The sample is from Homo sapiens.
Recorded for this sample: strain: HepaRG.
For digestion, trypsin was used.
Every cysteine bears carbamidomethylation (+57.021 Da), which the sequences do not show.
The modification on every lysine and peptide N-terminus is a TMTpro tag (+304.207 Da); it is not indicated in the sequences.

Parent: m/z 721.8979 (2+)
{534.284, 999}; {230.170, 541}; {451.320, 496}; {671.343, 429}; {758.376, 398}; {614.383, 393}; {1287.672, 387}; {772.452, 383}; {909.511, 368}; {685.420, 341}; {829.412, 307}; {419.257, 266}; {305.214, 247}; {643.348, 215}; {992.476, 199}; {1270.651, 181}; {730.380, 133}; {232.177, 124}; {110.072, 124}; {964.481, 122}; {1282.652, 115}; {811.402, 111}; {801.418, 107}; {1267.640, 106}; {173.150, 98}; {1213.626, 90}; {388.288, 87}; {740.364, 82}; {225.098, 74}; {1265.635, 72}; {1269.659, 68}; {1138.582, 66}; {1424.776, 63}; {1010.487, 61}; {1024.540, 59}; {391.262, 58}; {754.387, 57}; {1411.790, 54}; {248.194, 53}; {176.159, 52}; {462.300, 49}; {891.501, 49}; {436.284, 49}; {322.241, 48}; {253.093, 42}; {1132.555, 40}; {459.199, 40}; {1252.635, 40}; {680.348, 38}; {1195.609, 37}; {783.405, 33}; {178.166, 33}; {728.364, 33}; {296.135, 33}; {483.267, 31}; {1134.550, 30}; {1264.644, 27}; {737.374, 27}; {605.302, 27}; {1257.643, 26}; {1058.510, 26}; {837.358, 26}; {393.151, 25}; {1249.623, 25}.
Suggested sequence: NDHSAYK, 0.99
Mods: only the fixed ones | Calculated monoisotopic mass: 1441.7811 Da | Precursor error: +0.1 ppm | Intensity explained: 67% | Bond coverage: 6 of 6 | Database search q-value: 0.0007 | Residues the ladder does not order: none
Labelled peaks:
Imm-H: 110.07
internal HS: 225.10
internal DH: 253.09
internal HSA: 296.14
tag ion: 305.21
a1+: 391.26
b1+: 419.26
y1+: 451.32
internal HSAY: 459.20
b2+: 534.28
y2+: 614.38
a3+: 643.35
b3+: 671.34
y3+: 685.42
a4+: 730.38
b4-H2O+: 740.36
b4+: 758.38
y4+: 772.45
a5+: 801.42
b5-H2O+: 811.40
b5+: 829.41
y5-H2O+: 891.50
y5+: 909.51
a6+: 964.48
b6+: 992.48
y6+: 1024.54